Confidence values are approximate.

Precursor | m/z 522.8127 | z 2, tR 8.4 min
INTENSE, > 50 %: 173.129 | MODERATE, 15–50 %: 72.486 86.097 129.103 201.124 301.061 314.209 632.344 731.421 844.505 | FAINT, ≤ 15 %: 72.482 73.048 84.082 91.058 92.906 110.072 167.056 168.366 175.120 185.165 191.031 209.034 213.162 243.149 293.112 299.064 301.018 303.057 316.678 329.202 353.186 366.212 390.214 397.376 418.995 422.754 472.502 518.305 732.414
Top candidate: SILVNKNTR, 0.99
PTMs: none
Molecular formula: C44H81N15O14
Monoisotopic mass: 1043.6087 Da
Precursor error: +2.0 ppm
Protein: Succinate--CoA ligase [ADP-forming] subunit alpha (sucD, A0A0K2G850)
Protein positions: 2-10
Organism: Nitrospira moscoviensis
Precursor neutral mass: 1043.611 Da
Assignments: imm K-NH3 84.08; imm L/I 86.10; a2 173.13; y1 175.12; internal-LV-CO 185.17; b2 201.12; internal-LV 213.16; b3 314.21; y5++ 316.68; y6++ 366.21; y3 390.21; y7++ 422.75; y4 518.31; y5 632.34; y6 731.42; y7 844.51

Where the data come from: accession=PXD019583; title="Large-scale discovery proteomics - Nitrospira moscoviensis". The sample comes from Nitrospira moscoviensis. The protease used was trypsin. Instrument: Q Exactive.